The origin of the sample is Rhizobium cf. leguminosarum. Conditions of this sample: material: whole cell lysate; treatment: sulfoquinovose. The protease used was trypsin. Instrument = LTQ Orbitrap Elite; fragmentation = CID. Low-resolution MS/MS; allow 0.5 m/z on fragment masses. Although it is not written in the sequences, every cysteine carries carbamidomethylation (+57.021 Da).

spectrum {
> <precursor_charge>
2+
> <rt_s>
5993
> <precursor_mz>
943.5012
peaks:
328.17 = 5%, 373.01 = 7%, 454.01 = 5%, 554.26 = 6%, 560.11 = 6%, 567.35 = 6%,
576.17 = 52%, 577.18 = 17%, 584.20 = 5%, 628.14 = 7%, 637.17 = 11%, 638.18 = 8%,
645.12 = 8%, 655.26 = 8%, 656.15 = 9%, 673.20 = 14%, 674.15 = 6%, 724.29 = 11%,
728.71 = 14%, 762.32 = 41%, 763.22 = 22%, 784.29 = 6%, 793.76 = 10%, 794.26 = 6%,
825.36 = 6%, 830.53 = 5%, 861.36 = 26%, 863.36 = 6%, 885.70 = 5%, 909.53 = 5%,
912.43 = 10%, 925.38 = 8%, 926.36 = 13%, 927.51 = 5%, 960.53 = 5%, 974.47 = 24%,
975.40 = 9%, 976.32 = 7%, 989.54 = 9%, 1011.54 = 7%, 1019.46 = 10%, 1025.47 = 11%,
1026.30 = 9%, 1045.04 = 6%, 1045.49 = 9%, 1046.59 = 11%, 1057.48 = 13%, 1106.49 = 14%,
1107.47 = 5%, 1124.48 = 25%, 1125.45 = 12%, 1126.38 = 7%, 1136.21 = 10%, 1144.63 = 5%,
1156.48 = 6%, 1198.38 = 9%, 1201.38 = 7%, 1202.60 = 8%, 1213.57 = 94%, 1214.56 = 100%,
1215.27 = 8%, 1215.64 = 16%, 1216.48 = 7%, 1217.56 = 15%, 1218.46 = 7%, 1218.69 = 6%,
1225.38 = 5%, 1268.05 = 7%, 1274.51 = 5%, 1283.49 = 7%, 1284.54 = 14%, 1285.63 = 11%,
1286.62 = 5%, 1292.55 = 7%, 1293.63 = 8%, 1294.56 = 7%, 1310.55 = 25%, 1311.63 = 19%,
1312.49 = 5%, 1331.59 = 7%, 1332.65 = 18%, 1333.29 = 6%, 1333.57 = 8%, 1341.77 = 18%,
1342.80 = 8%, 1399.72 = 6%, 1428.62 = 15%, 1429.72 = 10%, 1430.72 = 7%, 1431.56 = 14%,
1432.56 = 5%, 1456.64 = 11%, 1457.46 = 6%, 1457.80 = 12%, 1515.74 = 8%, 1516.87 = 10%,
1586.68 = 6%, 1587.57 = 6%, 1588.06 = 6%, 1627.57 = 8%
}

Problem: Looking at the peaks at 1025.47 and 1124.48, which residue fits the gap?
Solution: A gap of 99.01 fits valine (V), residue mass 99.07.

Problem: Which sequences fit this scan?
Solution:
#1 WLASSGAPAAIVWPFQGK - 99%

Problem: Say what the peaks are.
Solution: y5 = 576.17 | y6 = 762.32 | y7 = 861.36 | y8 = 974.47 | y9 = 1045.49 | y11 = 1213.57 | y12 = 1284.54 | y14 = 1428.62 | y15 = 1515.74 | y16 = 1586.68 | y16 2+ = 793.76 | b7 = 673.20 | b10 = 912.43 | b11 = 1025.47 | b12 = 1124.48 | b13 = 1310.55 | b6-H2O = 584.20 | b7-H2O = 655.26 | b12-H2O = 1106.49 | b13-H2O = 1292.55 | a7 = 645.12 | y5 M+1 = 577.18 | b7 M+1 = 674.15 | y6 M+1 = 763.22 | y8 M+1 = 975.40 | b12-H2O M+1 = 1107.47 | b12 M+1 = 1125.45 | y12 M+1 = 1285.63 | b13 M+1 = 1311.63 | y14 M+1 = 1429.72 | y16 M+1 = 1587.57

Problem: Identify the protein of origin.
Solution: Anaphase-promoting complex subunit 4-like WD40 domain-containing protein (A4A59_06540, A0A154IS15, Rhizobium leguminosarum), residues 223 to 240; it is shared, with other genes numbering 14.